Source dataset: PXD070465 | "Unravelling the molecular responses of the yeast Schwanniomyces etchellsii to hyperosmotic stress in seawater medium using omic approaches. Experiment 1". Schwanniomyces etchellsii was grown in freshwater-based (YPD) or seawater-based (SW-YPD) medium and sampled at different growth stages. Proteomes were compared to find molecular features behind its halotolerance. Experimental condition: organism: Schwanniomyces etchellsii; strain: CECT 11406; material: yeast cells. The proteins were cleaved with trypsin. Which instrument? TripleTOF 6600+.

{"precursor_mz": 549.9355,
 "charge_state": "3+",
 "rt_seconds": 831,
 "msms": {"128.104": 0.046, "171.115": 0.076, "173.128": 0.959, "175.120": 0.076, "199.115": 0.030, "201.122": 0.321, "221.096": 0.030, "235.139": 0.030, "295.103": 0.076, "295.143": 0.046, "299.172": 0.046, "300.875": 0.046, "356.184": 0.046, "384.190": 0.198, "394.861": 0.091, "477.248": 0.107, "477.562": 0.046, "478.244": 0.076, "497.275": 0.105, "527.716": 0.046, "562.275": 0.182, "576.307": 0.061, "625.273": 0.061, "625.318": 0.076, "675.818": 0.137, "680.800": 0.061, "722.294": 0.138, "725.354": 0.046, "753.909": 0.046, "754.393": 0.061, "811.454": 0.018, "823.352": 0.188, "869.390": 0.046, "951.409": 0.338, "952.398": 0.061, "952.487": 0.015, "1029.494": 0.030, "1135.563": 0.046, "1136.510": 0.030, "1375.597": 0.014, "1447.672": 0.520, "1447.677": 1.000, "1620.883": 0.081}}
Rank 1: SIPTNAIQTC[+57.0215]YSHR
Estimated probability: 99%
Alternative assignments: none in contention
Theoretical neutral mass: 1646.7835 Da
Error: +0.7 ppm
Explained intensity: 64%
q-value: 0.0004
Residues whose order the peaks leave open: S1-I2, T4-I7, Y11-H13
Interpreted peaks:
- y1+, 175.120
- y4+, 562.275
- y5+, 722.294
- y6+, 823.352
- y7+, 951.409
- y11++, 675.818
- y12+, 1447.677
- b2+, 201.122
- a2+, 173.128
- int(NAI), 299.172
- int(PTNA), 384.190
- int(PTNAI), 497.275